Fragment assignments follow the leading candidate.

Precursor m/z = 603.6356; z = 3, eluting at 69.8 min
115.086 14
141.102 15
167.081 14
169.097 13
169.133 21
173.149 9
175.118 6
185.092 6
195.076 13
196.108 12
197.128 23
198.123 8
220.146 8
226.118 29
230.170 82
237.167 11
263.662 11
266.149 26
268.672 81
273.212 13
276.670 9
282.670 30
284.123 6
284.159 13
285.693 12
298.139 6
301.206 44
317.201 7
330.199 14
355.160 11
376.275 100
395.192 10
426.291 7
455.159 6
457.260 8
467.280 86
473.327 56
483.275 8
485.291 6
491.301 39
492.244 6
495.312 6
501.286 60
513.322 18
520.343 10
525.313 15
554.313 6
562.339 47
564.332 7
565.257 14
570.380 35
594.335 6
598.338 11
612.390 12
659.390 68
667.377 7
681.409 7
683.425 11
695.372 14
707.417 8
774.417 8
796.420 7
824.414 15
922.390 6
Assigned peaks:
376.275: y1 +K[TMT6plex]
491.301: y2 +D
562.339: y3 +A
659.390: y4 +P
330.199: y4^2+
774.417: y5 +D
301.206: b1 +[TMT6plex]-A
565.257: b3 +PS[Phospho]
922.390: b6 +PME
467.280: b3-H3PO4
564.332: b4-H3PO4
695.372: b5-H3PO4
824.414: b6-H3PO4
273.212: a1
284.123: int DPA
230.170: intact tag
ID: [TMT6plex]-APS[Phospho]PMEIDPADK[TMT6plex]
Probability: 99%
Molecular formula: C70[13C]8H128N15[15N]2O27PS; Theoretical neutral mass: 1807.8833 Da; Explained intensity: 43%; Cleavages seen: 8 of 11; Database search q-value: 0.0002; From protein: Exophilin-5 (EXPH5, Q8NEV8); Location: 391-402; Species: Homo sapiens; Precursor neutral mass: 1807.885 Da

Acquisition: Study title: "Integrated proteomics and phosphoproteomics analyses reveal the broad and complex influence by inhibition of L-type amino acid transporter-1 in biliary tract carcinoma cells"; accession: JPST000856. In terms of species, the sample is from Homo sapiens. The sample: strain: HuCCT1; material: biliary tract cancer cells; extract: IMAC phosphopeptide enrichment. Protease used: trypsin. The spectra were recorded on Q Exactive.